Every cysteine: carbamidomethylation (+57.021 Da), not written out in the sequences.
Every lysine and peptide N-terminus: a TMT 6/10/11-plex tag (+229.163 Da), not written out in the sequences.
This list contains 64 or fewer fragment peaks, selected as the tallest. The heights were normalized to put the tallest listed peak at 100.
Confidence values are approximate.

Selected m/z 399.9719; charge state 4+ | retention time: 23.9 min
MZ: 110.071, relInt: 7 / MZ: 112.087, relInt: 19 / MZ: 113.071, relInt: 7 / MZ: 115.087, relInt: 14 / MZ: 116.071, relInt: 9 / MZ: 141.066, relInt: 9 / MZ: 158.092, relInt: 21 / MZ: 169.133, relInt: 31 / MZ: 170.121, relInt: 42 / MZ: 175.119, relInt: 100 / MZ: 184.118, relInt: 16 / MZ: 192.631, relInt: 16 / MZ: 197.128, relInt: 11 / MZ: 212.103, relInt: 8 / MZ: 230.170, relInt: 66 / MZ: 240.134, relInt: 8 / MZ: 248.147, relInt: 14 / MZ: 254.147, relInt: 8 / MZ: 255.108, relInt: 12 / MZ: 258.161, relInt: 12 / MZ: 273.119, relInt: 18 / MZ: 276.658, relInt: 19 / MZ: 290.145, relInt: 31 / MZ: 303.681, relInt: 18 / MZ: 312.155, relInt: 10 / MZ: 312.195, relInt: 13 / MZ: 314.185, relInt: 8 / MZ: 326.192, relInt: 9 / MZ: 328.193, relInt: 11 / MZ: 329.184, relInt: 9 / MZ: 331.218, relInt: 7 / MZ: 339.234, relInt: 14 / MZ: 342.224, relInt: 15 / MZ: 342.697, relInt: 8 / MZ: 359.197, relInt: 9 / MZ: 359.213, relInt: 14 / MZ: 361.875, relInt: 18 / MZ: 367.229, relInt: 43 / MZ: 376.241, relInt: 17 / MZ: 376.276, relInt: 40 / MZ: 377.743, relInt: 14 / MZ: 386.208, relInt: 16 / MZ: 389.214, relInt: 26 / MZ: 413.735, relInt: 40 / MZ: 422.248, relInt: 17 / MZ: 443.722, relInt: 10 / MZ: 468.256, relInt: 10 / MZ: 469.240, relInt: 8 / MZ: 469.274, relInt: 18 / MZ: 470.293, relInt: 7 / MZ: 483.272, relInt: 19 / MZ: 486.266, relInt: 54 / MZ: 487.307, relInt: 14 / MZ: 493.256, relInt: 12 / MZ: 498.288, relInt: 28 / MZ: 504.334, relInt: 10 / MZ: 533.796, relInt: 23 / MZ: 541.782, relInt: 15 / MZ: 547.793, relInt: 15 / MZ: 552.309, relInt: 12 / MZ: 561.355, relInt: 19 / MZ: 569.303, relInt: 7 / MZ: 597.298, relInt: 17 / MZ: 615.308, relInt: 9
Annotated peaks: 112.087 is R-NH3 immonium; 158.092 is y1-NH3; 169.133 is internal-PV-CO; 175.119 is y1; 197.128 is internal-PV; 230.170 is tag ion; 258.161 is b2^2; 273.119 is y2-NH3; 290.145 is y2; 312.155 is internal-PVD; 328.193 is b6^3; 331.218 is a1; 359.213 is b1; 386.208 is y6^2; 389.214 is y3; 413.735 is b5^2; 443.722 is y7^2; 468.256 is y4-H2O; 469.240 is y4-NH3; 483.272 is b6-NH3^2; 486.266 is y4; 493.256 is y8^2; 498.288 is b2-NH3; 541.782 is y9^2; 547.793 is b7-NH3^2; 597.298 is y5-H2O; 615.308 is y5
Peptide: ERPVDREPVDR, probability 99%
Modifications: only the fixed ones; Chemical formula: C64[13C]4H114N21[15N]O22; Calculated mass: 1595.8583 Da; Mass error: +0.1 ppm; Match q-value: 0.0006; Taxon: Homo sapiens; Measured neutral mass: 1595.858 Da

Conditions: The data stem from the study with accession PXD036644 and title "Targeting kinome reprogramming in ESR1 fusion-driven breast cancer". Species in the dataset: Homo sapiens and Mus musculus. Recorded for this sample: material: patient-derived xenograft tumor; clinical group: ER-positive breast cancer; fraction: 04. The digestion used trypsin. Data were collected with HCD fragmentation on LTQ Orbitrap.